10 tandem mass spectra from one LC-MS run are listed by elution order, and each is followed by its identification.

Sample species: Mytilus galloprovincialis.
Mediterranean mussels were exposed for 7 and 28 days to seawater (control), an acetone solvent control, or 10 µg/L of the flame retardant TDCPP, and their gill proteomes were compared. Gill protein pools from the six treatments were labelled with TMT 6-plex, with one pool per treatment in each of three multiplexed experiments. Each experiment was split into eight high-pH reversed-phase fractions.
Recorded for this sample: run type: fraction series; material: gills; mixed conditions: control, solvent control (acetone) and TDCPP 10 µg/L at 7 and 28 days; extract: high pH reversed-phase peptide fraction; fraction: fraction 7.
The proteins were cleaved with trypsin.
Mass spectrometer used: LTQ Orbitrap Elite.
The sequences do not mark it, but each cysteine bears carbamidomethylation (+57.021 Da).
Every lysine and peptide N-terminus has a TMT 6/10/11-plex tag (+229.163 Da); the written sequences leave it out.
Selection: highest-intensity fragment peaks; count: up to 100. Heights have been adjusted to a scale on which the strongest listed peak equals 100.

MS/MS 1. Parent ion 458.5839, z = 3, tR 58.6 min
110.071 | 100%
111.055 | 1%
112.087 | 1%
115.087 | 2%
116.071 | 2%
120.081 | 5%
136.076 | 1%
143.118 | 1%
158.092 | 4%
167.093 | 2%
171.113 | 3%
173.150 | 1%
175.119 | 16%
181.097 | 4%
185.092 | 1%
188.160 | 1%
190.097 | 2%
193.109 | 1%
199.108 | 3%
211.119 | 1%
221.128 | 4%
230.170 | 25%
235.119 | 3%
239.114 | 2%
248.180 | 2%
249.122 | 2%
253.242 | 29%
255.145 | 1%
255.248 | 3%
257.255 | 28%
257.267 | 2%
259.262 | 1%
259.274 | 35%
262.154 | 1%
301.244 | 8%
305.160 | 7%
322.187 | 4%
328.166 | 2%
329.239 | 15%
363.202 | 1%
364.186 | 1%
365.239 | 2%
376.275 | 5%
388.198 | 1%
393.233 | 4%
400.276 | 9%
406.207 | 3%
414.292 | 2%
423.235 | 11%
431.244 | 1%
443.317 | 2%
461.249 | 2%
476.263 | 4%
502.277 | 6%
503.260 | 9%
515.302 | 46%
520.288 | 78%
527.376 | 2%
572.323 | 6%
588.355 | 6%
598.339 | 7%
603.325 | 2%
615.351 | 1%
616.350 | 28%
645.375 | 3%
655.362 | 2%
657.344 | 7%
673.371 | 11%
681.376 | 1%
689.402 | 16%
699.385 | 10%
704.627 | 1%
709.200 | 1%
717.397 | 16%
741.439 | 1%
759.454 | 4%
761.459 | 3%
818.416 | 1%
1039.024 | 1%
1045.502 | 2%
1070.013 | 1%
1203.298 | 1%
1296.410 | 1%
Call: VADTTHPTFR (99%)
Modified residues: only the fixed ones | Elemental formula: C58[13C]4H97N16[15N]O18 | Bonds covered: 9 of 9 | Organism: Mytilus galloprovincialis
Ions assigned: 175.119: y1+, 322.187: y2+, 423.235: y3+, 520.288: y4+, 657.344: y5+, 1045.502: y9+, 329.239: b1+, 400.276: b2+, 515.302: b3+, 616.350: b4+, 717.397: b5+, 476.263: b7++, 158.092: y1-NH3+, 305.160: y2-NH3+, 406.207: y3-NH3+, 502.277: y4-H2O+, 503.260: y4-NH3+, 598.339: b4-H2O+, 699.385: b5-H2O+, 301.244: a1+, 588.355: a4+, 689.402: a5+, 171.113: int PT-CO, 181.097: int PT-H2O, 199.108: int PT, 211.119: int TH-CO, 221.128: int TF-CO, 235.119: int HP, 239.114: int TH, 249.122: int TF, 110.071: Imm-H, 112.087: Imm-R-NH3, 120.081: Imm-F, 230.170: whole tag

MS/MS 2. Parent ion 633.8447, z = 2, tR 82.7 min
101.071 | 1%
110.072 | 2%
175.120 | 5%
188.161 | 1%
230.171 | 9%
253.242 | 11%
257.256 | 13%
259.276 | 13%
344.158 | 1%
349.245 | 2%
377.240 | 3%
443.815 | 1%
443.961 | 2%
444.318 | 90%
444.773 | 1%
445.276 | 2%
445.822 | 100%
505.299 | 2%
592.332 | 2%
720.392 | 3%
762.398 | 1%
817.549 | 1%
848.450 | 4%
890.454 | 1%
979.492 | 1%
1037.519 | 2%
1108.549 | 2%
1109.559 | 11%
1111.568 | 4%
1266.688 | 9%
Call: FQSQQMIR (90%)
Modified residues: only the fixed ones | Elemental formula: C52[13C]4H92N15[15N]O15S | Bonds covered: 7 of 7 | Organism: Mytilus galloprovincialis
Ions assigned: 175.120: y1+, 762.398: y6+, 890.454: y7+, 377.240: b1+, 505.299: b2+, 592.332: b3+, 720.392: b4+, 848.450: b5+, 979.492: b6+, 349.245: a1+, 1266.688: precursor+, 101.071: Imm-Q, 230.171: whole tag

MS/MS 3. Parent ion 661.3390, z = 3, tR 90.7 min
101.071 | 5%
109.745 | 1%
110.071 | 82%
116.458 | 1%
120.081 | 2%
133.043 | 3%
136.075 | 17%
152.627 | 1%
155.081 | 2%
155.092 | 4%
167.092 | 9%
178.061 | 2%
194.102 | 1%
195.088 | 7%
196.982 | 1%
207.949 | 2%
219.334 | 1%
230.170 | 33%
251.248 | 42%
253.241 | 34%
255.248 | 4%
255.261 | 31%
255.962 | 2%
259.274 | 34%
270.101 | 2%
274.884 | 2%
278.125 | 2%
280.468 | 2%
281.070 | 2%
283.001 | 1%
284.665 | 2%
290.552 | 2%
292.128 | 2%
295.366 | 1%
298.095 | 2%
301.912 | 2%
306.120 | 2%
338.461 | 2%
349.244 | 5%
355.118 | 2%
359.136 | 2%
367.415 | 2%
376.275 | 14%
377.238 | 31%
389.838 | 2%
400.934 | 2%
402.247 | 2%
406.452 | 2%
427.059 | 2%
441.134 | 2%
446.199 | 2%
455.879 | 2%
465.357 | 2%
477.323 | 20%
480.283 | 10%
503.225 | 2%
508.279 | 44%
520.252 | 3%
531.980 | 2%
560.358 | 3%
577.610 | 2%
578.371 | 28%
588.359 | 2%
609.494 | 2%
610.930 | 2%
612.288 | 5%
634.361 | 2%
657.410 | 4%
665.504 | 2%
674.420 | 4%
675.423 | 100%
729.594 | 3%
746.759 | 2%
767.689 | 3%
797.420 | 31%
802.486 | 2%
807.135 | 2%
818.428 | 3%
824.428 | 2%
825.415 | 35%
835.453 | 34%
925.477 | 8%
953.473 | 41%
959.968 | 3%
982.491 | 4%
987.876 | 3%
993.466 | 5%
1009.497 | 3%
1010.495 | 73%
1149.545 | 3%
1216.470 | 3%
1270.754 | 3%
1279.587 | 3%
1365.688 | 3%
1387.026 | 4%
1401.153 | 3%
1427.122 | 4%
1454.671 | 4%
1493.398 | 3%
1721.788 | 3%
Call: FMPGYQGHCPTTK (99%)
Modified residues: only the fixed ones | Elemental formula: C83[13C]8H138N20[15N]2O23S2 | Bonds covered: 10 of 12 | Organism: Mytilus galloprovincialis
Ions assigned: 376.275: y1+, 477.323: y2+, 578.371: y3+, 675.423: y4+, 835.453: y5+, 377.238: b1+, 508.279: b2+, 825.415: b5+, 953.473: b6+, 1010.495: b7+, 560.358: y3-H2O+, 657.410: y4-H2O+, 818.428: y5-NH3+, 993.466: b7-NH3+, 349.244: a1+, 480.283: a2+, 797.420: a5+, 925.477: a6+, 155.081: int PG, 167.092: int GH-CO, 195.088: int GH, 270.101: int HC-CO, 292.128: int YQ, 298.095: int HC, 355.118: int GHC, 359.136: int CPT, 446.199: int PGYQ, 503.225: int PGYQG, 101.071: Imm-Q, 110.071: Imm-H, 120.081: Imm-F, 133.043: Imm-C(cam), 136.075: Imm-Y, 230.170: whole tag

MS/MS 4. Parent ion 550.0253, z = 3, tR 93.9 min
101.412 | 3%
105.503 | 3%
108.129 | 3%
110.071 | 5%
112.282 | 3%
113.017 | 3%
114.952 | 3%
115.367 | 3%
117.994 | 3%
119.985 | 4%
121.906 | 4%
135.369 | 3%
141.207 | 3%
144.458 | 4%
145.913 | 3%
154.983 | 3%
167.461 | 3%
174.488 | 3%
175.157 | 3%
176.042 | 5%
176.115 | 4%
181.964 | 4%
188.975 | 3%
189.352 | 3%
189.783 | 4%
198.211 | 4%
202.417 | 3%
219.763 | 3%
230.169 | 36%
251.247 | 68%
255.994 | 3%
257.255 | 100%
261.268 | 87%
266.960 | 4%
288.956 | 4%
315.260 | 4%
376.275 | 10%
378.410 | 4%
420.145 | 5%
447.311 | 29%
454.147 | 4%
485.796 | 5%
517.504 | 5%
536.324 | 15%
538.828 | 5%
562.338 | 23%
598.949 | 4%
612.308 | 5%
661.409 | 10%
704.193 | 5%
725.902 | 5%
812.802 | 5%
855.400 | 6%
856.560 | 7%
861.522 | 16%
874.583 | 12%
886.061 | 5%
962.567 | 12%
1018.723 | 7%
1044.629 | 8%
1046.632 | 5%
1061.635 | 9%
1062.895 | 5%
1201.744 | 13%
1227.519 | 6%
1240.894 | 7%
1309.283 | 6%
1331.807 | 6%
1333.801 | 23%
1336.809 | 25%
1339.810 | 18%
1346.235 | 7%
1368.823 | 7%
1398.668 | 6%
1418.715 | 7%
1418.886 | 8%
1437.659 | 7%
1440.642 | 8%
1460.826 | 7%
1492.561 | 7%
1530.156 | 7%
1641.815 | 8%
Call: KVTSLVDAK (99%)
Modified residues: only the fixed ones | Elemental formula: C66[13C]12H137N14[15N]3O20 | Bonds covered: 8 of 8 | Organism: Mytilus galloprovincialis
Ions assigned: 376.275: y1+, 447.311: y2+, 562.338: y3+, 661.409: y4+, 861.522: y6+, 962.567: y7+, 1061.635: y8+, 874.583: b4+, 1201.744: b7+, 856.560: b4-H2O+, 230.169: whole tag

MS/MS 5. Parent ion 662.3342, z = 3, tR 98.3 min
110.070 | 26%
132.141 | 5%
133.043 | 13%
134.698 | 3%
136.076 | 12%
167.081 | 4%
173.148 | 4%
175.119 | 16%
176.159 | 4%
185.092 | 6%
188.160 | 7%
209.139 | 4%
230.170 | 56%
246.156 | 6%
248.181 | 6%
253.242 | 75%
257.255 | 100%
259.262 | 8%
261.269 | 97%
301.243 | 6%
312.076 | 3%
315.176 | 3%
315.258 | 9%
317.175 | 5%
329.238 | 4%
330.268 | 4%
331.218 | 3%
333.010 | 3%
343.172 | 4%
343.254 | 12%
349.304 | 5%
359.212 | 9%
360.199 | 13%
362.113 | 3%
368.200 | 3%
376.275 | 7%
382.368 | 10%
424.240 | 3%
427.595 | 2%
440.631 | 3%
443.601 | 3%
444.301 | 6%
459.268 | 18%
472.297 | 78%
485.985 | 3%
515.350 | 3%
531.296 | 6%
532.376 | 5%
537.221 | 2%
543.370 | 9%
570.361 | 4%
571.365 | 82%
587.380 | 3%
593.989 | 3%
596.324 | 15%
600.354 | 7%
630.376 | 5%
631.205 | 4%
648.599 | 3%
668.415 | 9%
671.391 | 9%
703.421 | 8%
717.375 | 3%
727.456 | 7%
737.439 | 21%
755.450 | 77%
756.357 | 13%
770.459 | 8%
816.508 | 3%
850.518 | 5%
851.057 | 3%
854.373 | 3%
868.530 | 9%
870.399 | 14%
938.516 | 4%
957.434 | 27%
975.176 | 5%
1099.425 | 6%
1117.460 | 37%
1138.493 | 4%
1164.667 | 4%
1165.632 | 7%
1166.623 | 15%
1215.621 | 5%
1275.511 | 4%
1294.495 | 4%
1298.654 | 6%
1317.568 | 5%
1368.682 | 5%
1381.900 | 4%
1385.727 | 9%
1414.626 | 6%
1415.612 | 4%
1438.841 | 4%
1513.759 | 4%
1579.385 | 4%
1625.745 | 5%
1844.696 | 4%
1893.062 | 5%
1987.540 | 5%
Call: IEVPSICSNCHVNAR (99%)
Modified residues: only the fixed ones | Elemental formula: C79[13C]4H138N25[15N]O26S2 | Bonds covered: 14 of 14 | Organism: Mytilus galloprovincialis
Ions assigned: 175.119: y1+, 246.156: y2+, 360.199: y3+, 459.268: y4+, 596.324: y5+, 756.357: y6+, 870.399: y7+, 957.434: y8+, 1117.460: y9+, 1317.568: y11+, 1414.626: y12+, 343.254: b1+, 472.297: b2+, 571.365: b3+, 668.415: b4+, 755.450: b5+, 868.530: b6+, 343.172: y3-NH3+, 737.439: b5-H2O+, 850.518: b6-H2O+, 315.258: a1+, 444.301: a2+, 543.370: a3+, 727.456: a5+, 167.081: int PS-H2O, 185.092: int PS, 362.113: int CSN, 110.070: Imm-H, 133.043: Imm-C(cam), 230.170: whole tag

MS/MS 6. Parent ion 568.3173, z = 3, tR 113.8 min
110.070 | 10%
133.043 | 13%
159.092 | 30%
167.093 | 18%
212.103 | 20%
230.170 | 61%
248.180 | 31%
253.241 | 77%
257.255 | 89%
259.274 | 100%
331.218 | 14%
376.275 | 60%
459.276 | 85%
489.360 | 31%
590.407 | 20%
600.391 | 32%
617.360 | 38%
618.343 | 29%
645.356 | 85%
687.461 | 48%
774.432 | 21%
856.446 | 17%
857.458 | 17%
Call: TQWPNCPTIK (99%)
Modified residues: only the fixed ones | Elemental formula: C71[13C]8H125N17[15N]2O20S | Bonds covered: 8 of 9 | Organism: Mytilus galloprovincialis
Ions assigned: 376.275: y1+, 489.360: y2+, 590.407: y3+, 687.461: y4+, 331.218: b1+, 459.276: b2+, 645.356: b3+, 856.446: b5+, 617.360: a3+, 212.103: int PN, 133.043: Imm-C(cam), 159.092: Imm-W, 230.170: whole tag

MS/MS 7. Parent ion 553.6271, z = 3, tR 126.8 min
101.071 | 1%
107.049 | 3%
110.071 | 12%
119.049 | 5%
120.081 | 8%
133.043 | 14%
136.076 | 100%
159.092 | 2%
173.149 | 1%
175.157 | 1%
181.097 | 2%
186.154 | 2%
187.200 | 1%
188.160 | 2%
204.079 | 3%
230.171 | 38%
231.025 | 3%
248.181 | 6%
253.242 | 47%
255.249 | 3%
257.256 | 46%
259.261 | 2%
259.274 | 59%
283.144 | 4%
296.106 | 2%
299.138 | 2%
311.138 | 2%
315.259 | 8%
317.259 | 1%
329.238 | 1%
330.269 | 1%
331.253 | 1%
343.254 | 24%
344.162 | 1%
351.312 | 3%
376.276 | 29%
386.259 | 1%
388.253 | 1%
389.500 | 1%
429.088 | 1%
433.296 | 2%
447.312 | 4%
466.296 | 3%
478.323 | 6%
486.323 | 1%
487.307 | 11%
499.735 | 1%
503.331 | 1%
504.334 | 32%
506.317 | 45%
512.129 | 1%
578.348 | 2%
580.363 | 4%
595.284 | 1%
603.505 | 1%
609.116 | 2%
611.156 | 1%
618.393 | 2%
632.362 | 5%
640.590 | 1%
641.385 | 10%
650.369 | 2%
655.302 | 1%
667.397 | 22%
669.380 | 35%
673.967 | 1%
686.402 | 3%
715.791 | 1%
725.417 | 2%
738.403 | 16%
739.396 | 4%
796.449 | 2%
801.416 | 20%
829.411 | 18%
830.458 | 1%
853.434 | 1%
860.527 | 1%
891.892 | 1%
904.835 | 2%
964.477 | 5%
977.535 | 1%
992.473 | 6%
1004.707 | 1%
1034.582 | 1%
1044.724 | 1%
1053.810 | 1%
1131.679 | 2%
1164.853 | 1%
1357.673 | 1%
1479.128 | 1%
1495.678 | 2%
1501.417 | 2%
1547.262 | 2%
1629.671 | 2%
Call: LYYCYYQK (99%)
Modified residues: only the fixed ones | Elemental formula: C74[13C]8H117N13[15N]2O19S | Bonds covered: 7 of 7 | Organism: Mytilus galloprovincialis
Ions assigned: 376.276: y1+, 504.334: y2+, 667.397: y3+, 830.458: y4+, 343.254: b1+, 506.317: b2+, 669.380: b3+, 829.411: b4+, 992.473: b5+, 486.323: y2-H2O+, 487.307: y2-NH3+, 650.369: y3-NH3+, 315.259: a1+, 478.323: a2+, 641.385: a3+, 801.416: a4+, 964.477: a5+, 101.071: Imm-Q, 133.043: Imm-C(cam), 136.076: Imm-Y, 230.171: whole tag

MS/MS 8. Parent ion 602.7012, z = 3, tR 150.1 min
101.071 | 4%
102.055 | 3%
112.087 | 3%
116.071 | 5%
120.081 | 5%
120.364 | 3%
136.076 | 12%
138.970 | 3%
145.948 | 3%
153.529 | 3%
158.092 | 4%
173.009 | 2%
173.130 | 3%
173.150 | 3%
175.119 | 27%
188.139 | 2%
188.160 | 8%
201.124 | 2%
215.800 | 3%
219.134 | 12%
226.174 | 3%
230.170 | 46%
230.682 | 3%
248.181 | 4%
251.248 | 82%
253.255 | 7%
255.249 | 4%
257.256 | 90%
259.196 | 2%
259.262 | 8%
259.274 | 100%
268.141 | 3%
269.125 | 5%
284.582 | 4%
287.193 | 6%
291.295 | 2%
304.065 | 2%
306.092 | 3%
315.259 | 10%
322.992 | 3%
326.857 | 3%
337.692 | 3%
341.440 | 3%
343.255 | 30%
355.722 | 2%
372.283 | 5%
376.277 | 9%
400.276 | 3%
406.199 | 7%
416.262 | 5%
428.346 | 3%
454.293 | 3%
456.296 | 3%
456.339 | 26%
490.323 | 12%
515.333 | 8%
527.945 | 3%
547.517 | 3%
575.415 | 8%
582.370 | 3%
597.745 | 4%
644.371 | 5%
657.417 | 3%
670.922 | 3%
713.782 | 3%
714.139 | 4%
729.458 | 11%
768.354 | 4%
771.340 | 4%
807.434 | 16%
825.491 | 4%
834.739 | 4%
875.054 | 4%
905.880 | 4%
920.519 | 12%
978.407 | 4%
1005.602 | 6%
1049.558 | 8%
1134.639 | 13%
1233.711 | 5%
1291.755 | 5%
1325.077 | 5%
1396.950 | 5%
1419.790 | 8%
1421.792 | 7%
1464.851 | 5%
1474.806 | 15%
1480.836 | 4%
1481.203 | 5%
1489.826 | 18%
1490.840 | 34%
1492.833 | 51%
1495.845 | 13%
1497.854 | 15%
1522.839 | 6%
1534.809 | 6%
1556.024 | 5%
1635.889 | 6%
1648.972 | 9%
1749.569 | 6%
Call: GLKEIYEVLQR (90%)
Modified residues: only the fixed ones | Elemental formula: C77[13C]8H142N18[15N]2O22 | Bonds covered: 9 of 10 | Organism: Mytilus galloprovincialis
Ions assigned: 175.119: y1+, 416.262: y3+, 515.333: y4+, 644.371: y5+, 807.434: y6+, 920.519: y7+, 1049.558: y8+, 287.193: b1+, 400.276: b2+, 1291.755: b7+, 158.092: y1-NH3+, 259.196: a1+, 372.283: a2+, 101.071: Imm-Q, 102.055: Imm-E, 112.087: Imm-R-NH3, 136.076: Imm-Y, 230.170: whole tag

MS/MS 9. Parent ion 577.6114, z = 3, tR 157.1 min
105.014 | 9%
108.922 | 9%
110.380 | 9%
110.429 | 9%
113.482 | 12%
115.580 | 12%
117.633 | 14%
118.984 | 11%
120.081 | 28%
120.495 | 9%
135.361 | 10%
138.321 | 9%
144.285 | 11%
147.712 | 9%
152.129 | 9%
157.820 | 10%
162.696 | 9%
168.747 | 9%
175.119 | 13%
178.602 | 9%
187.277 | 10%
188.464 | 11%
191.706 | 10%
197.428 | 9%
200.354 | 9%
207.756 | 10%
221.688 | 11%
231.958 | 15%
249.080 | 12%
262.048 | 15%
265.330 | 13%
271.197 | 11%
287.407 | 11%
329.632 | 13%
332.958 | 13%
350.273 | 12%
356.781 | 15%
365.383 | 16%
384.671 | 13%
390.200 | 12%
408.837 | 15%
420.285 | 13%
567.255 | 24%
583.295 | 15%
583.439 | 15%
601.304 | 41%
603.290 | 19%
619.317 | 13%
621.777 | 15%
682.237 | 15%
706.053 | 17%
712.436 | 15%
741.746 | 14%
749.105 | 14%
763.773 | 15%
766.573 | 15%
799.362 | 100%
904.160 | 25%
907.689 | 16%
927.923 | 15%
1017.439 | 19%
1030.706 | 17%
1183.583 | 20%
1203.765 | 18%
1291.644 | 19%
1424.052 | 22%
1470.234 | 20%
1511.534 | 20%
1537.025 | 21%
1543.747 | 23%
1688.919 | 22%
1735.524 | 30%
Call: CFFDMSIGGSPAGR (90%)
Modified residues: only the fixed ones | Elemental formula: C72[13C]4H116N19[15N]O22S2 | Bonds covered: 5 of 13 | Organism: Mytilus galloprovincialis
Ions assigned: 175.119: y1+, 601.304: y7+, 390.200: b1+, 799.362: b4+, 1017.439: b6+, 583.295: y7-H2O+, 120.081: Imm-F

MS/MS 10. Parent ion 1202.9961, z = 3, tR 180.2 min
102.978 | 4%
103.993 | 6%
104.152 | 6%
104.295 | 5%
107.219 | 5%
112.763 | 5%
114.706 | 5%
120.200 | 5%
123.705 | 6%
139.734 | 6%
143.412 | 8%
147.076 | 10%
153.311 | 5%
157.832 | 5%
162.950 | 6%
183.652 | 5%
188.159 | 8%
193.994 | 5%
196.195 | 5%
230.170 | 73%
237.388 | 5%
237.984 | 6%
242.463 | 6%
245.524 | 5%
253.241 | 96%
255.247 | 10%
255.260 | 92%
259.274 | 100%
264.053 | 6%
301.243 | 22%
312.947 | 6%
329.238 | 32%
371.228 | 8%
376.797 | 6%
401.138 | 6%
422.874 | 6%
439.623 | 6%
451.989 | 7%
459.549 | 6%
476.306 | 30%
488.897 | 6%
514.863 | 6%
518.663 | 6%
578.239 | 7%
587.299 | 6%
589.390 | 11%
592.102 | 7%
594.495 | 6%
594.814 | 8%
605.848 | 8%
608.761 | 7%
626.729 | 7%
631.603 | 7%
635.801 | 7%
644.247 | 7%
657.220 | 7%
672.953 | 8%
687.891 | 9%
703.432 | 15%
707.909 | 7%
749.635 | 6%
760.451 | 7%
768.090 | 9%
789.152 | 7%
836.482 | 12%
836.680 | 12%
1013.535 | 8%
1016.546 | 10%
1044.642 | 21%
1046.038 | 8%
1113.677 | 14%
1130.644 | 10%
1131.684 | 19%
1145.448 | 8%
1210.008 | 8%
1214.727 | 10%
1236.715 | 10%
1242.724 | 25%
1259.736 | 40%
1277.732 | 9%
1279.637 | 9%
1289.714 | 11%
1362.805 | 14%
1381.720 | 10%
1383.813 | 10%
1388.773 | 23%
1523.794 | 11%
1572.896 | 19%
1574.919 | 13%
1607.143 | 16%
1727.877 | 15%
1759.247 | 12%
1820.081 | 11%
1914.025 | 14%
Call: VFINGKCIGGGDETQALEQSGKLSGLLQ (90%)
Modified residues: only the fixed ones | Elemental formula: C149[13C]12H267N38[15N]3O49S | Bonds covered: 12 of 27 | Organism: Mytilus galloprovincialis
Ions assigned: 147.076: y1+, 1044.642: y8+, 1131.684: y9+, 1259.736: y10+, 1388.773: y11+, 1572.896: y13+, 329.238: b1+, 476.306: b2+, 589.390: b3+, 703.432: b4+, 760.451: b5+, 1277.732: b7+, 1113.677: y9-H2O+, 1242.724: y10-NH3+, 1914.025: y16-NH3+, 301.243: a1+, 371.228: int LSGL, 230.170: whole tag